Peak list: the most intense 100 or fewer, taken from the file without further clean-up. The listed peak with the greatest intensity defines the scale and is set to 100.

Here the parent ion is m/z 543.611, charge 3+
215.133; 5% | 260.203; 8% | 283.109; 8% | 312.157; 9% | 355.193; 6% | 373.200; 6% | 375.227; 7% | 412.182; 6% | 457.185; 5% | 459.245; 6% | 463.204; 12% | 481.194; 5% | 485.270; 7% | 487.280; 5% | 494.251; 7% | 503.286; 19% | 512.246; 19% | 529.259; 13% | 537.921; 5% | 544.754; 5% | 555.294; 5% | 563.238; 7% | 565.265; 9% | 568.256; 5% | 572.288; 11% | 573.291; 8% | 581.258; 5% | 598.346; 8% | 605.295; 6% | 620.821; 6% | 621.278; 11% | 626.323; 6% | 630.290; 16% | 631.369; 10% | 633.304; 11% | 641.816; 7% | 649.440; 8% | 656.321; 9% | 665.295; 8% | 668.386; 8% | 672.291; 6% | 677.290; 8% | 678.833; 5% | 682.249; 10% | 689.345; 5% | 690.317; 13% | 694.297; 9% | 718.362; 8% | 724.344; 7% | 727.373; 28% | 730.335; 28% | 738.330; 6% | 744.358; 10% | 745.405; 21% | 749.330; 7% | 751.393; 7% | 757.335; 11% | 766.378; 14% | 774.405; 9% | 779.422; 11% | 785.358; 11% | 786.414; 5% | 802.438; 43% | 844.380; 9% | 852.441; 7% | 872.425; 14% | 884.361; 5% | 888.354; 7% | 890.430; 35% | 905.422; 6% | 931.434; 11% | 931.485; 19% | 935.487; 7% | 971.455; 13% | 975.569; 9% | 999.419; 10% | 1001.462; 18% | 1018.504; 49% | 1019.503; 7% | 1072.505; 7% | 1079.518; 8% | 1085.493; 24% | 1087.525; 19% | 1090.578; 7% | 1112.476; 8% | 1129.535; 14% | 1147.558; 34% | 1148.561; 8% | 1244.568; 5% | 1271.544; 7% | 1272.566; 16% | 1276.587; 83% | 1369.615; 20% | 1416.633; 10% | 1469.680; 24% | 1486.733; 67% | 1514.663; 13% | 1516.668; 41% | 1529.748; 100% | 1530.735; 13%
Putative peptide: VAS(-18.01)LEESEGNKQDLK (prob. 65%); alternatively VASLE(-18.01)ESEGNKQDLK (prob. 15%)
Positional isomers that this scan does not fully resolve.
Explained peaks (top candidate): int S(-18.01)LE 312.157; y3 375.227; y4-H2O 485.270; y4 503.286; y10-H2O²⁺ 565.265; y11-NH3²⁺ 630.290; y5 631.369; y6 745.405; y7 802.438; y8 931.485; y9 1018.504; y9 iso1 1019.503; y10-H2O 1129.535; y10 1147.558; y10 iso1 1148.561; y11 1276.587; b13 1369.615; y14 1529.748

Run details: The sample under study is from Homo sapiens. Biopsies lysed in HEN buffer with NBF-Cl; persulfidated proteins enriched (dimedone-based switch) or total proteome after methanol/chloroform precipitation; trypsin digestion, HLB desalting; nanoLC C18 gradient, timsTOF Pro 2 PASEF DDA; PEAKS Online. Recorded for this sample: material: esophageal biopsy. The protein sample was treated with trypsin for digestion. Mass spectrometer used: timsTOF Pro 2.